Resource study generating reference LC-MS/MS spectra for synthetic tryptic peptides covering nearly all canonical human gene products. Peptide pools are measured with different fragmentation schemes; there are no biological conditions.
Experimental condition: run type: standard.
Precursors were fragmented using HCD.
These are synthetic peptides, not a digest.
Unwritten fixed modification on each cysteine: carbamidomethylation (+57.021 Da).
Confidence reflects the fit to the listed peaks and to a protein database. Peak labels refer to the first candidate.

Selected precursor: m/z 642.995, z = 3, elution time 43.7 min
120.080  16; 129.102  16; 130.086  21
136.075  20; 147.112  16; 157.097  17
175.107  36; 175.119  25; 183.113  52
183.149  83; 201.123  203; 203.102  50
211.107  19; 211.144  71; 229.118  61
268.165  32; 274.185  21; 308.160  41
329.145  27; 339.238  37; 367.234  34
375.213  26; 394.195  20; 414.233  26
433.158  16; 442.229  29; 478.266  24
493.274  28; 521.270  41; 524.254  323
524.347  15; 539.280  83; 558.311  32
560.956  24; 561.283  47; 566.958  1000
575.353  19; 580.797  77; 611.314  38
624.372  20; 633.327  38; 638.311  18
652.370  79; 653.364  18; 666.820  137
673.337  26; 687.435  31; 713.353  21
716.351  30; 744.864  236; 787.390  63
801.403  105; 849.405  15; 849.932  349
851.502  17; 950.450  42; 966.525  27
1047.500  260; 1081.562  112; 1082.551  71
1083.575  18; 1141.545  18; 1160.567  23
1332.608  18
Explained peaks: 175.12: y1 +R; 274.19: y2 +V; 558.31: y4 +FH; 673.34: y5 +D; 787.39: y6 +N; 394.20: y6^2; 950.45: y7 +Y; 1047.50: y8 +P; 524.25: y8^2; 1160.57: y9 +I; 580.80: y9^2; 638.31: y10^2 +D; 1332.61: y11 +G; 666.82: y11^2; 716.35: y12^2 +V; 744.86: y13^2 +G; 801.40: y14^2 +L; 849.93: y15^2 +P; 566.96: y15^3; 229.12: b2 +EV; 652.37: b7; 211.11: b2-H2O; 308.16: b3-H2O; 478.27: b5-H2O; 201.12: a2; 624.37: a7; 129.10: int. GV-CO; 157.10: int. GV; 183.15: int. PL-CO; 211.14: int. PL; 268.17: int. PLG; 329.15: int. GVGD; 367.23: int. VPLG; 539.28: int. PLGVGD; 120.08: imm F; 136.08: imm Y
Best match: EVPLGVGDIPYNDFHVR (confidence 99%)
Molecular formula: C88H131N23O26 | Matched intensity: 80% | Bonds covered: 14 of 16 | Stretches of unproven order: E1-V2, F14-H15